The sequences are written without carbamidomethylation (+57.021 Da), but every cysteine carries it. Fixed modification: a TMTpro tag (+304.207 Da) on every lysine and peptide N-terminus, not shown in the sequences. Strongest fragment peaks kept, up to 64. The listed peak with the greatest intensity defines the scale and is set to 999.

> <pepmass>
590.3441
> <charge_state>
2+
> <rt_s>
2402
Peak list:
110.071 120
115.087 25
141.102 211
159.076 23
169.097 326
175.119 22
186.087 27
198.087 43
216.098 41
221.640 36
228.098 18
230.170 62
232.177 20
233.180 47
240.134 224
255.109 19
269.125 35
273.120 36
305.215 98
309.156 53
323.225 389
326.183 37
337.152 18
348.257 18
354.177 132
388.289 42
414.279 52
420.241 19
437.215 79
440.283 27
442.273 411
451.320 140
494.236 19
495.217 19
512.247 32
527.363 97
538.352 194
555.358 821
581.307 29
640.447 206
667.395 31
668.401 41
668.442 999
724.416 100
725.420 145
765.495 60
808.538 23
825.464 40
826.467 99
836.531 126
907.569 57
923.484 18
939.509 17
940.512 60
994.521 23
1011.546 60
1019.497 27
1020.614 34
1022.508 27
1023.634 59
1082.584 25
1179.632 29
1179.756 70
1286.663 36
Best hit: HLLSYSR, 0.50
Observed mass: 1178.674 Da
Assignments: b3 = 668.442; b2 = 555.358; b1 = 442.273; a3 = 640.447; imm. H = 110.071; tag ion = 305.215; a2 = 527.363; a1 = 414.279; y4 = 512.247; y1 = 175.119; y4-H2O = 494.236; y4-NH3 = 495.217

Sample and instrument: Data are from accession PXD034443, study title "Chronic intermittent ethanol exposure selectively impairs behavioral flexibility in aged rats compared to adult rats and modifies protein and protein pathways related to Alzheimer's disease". The sample under study is from Rattus norvegicus. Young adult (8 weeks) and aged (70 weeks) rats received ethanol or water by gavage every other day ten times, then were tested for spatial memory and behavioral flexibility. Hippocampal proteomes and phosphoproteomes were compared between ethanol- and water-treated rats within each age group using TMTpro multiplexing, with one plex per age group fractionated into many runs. The sample: material: hippocampus; time: aged (70 weeks old at start); tmt mix: ethanol gavage and water gavage rats; fraction: 8. The digesting enzyme was trypsin. MS instrument: Q Exactive HF.